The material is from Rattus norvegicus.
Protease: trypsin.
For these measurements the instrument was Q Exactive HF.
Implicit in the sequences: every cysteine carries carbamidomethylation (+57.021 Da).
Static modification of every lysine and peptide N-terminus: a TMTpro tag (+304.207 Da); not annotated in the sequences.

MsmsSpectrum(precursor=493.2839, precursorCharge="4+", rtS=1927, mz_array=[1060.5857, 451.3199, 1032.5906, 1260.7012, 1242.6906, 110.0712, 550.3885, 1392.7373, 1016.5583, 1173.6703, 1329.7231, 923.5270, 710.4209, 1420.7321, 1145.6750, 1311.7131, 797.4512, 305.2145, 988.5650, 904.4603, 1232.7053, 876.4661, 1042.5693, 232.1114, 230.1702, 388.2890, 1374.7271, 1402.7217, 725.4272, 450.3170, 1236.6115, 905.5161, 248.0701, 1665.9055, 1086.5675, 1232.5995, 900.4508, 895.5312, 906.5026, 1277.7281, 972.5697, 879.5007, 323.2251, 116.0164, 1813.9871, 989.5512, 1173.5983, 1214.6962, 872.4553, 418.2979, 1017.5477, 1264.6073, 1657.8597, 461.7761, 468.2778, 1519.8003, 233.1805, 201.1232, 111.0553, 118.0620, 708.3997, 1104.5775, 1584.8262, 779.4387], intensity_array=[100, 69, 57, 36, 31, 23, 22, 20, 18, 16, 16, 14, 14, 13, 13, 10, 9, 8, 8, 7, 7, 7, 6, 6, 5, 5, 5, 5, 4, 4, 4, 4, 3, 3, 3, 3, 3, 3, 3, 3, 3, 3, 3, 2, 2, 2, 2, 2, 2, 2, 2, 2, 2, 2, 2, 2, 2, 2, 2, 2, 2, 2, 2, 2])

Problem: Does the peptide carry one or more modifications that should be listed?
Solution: No, none.

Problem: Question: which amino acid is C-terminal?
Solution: K, lysine.

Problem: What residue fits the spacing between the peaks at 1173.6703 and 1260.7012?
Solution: The separation is 87.0309, consistent with serine (S) at residue mass 87.0320.

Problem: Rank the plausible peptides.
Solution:
1) YTRPTHLSCVK (prob. 99%)

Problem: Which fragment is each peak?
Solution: 451.3199 -> y1; 550.3885 -> y2; 710.4209 -> y3; 797.4512 -> y4; 468.2778 -> b1; 725.4272 -> b3; 923.5270 -> b5; 1060.5857 -> b6; 1173.6703 -> b7; 1260.7012 -> b8; 1420.7321 -> b9; 1519.8003 -> b10; 779.4387 -> y4-H2O; 708.3997 -> b3-NH3; 905.5161 -> b5-H2O; 906.5026 -> b5-NH3; 1042.5693 -> b6-H2O; 1242.6906 -> b8-H2O; 1402.7217 -> b9-H2O; 895.5312 -> a5; 1032.5906 -> a6; 1145.6750 -> a7; 1232.7053 -> a8; 1392.7373 -> a9; 201.1232 -> LS internal; 248.0701 -> SC internal; 110.0712 -> imm. H; 305.2145 -> tag ion

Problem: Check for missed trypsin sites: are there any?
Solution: None were missed.

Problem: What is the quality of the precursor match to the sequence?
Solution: Using the theoretical m/z of 493.2839, one obtains an error of 0.0 ppm.